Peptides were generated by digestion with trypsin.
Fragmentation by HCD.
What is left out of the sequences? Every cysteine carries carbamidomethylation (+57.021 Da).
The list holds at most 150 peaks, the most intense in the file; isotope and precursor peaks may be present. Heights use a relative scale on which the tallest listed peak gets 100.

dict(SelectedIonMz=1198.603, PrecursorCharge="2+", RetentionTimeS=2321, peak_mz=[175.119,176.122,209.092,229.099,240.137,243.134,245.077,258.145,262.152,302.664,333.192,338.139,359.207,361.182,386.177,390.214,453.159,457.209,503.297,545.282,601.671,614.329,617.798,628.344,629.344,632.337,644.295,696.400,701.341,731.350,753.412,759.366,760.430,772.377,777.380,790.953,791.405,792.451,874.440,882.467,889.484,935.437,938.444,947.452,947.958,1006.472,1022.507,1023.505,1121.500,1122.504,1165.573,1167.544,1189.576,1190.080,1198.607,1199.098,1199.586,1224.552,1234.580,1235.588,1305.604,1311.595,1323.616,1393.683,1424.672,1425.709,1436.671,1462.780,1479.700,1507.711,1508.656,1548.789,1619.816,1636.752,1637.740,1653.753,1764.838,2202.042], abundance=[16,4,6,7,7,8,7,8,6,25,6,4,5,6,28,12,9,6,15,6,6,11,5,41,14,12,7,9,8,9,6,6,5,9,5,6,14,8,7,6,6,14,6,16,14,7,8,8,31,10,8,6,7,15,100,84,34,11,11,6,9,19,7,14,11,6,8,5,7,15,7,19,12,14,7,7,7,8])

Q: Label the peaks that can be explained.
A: y2 = 333.192 | y3 = 390.214 | y4 = 503.297 | y5 = 632.337 | y6 = 760.430 | y7 = 889.484 | b4 = 386.177 | b7 = 701.341 | b8 = 772.377 | b9 = 935.437 | b10 = 1006.472 | b11 = 1121.500 | b13 = 1323.616 | b14 = 1436.671 | b15 = 1507.711 | b16 = 1636.752 | b17 = 1764.838 | b18^2 = 947.452 | y5-H2O = 614.329 | b13-H2O = 1305.604 | b18-H2O^2 = 938.444 | precursor-H2O^2 = 1189.576 | precursor-NH3^2 = 1190.080 | b18^2 isotope = 947.958 | b11 isotope = 1122.504

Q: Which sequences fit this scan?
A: RGGDIAMAYADTTLAEKELGWK [99%]